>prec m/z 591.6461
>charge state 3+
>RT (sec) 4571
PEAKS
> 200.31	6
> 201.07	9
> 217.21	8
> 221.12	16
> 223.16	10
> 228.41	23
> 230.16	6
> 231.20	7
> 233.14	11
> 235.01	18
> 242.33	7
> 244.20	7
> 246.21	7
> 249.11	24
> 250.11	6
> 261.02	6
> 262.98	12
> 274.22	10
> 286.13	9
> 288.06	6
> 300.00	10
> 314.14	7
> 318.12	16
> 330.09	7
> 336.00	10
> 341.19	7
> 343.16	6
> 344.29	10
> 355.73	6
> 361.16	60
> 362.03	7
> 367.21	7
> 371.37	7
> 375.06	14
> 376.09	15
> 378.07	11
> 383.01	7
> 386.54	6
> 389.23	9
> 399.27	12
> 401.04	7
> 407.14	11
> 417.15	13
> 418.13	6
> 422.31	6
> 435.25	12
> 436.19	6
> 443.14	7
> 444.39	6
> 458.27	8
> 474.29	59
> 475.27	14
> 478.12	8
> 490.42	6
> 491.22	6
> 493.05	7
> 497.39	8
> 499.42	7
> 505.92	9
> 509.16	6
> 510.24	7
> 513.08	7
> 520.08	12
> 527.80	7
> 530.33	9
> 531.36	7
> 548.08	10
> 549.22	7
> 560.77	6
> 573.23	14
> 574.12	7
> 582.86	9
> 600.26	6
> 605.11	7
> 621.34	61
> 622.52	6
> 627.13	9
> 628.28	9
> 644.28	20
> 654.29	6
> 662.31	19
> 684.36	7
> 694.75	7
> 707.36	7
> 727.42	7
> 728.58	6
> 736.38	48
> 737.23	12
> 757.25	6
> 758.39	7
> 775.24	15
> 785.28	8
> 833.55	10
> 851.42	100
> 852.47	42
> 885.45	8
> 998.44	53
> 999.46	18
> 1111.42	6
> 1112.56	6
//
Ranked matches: {"FTSVINLFDDFLSVR": "99%"}
Calculated mass: 1771.9145 Da | Precursor mass error: +1.1 ppm | Intensity explained: 50% | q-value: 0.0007 | Residues the ladder does not order: F1-T2, I5-N6, V14-R15
Explained peaks:
221.12,a(2)
249.11,b(2)
274.22,y(2)
318.12,b(3)-H2O
336.00,b(3)
343.16,y(3)-H2O
361.16,y(3)
362.03,y(3) 13C
417.15,b(4)-H2O or y(7)-H2O++
435.25,b(4)
474.29,y(4)
475.27,y(4) 13C
530.33,b(5)-H2O
621.34,y(5)
622.52,y(5) 13C
644.28,b(6)-H2O
662.31,b(6)
736.38,y(6)
737.23,y(6) 13C
758.39,b(7)-NH3
851.42,y(7)
852.47,y(7) 13C
998.44,y(8)
999.46,y(8) 13C

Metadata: Source species: Bacillus subtilis subsp. subtilis NCIB 3610 = ATCC 6051 = DSM 10. Conditions of this sample: strain: NCIB 3610; material: pellicle biofilm cells; time: 32 h. The proteins underwent trypsin digestion. The experiment used HCD for fragmentation. Expect fragment mass errors of up to 0.5 m/z.